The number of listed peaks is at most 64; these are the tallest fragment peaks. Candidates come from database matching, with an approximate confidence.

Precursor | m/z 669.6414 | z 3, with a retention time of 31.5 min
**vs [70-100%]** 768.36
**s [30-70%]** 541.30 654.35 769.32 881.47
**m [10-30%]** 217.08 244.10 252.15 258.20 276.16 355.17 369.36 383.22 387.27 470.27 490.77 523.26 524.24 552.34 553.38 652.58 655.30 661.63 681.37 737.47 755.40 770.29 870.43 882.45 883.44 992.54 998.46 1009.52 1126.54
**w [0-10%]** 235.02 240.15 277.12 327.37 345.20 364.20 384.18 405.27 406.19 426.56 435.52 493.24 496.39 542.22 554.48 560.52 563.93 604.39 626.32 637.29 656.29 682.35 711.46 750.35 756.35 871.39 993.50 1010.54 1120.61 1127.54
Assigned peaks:
mz,ion
276.16,y_2
405.27,y_3
552.34,y_4
681.37,y_5
768.36,y_6
881.47,y_7
1009.52,y_8
252.15,b_2
383.22,b_3
470.27,b_4
541.30,b_5
654.35,b_6
755.40,b_7
870.43,b_8
998.46,b_9
1126.54,b_10
563.93,b_10++
258.20,y_2-H2O
387.27,y_3-H2O
750.35,y_6-H2O
992.54,y_8-NH3
496.39,y_8-H2O++
1120.61,y_9-NH3
560.52,y_9-H2O++
523.26,b_5-H2O
637.29,b_6-NH3
737.47,b_7-H2O
490.77,b_9-H2O++
355.17,a_3
384.18,b_3 isotope
542.22,b_5 isotope
655.30,b_6 isotope
682.35,y_5 isotope
756.35,b_7 isotope
769.32,y_6 isotope
871.39,b_8 isotope
882.45,y_7 isotope
993.50,y_8-NH3 isotope
1010.54,y_8 isotope
1127.54,b_10 isotope
Peptide matches:
1) NHMSALTDQQISEFEEK [0.99]
Modifications: none
Theoretical neutral mass: 2005.9051 Da
Error: -1.4 ppm
Cleavages seen: 14 of 16
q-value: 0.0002
Measured neutral mass: 2005.902 Da
Residues whose order the peaks leave open: N1-H2, E16-K17

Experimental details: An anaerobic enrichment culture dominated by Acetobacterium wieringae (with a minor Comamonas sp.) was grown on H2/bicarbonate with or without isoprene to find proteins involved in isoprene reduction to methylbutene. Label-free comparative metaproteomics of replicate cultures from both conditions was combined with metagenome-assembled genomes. Sample details: organism: enrichment culture (Acetobacterium wieringae and Comamonas sp.); material: cells; medium: H2/bicarbonate minimal medium; treatment: isoprene; time: 10 days. Digestion protease: trypsin. Acquired on Orbitrap Fusion Lumos with HCD. Fragments were measured at unit resolution, so match them within 0.5 m/z.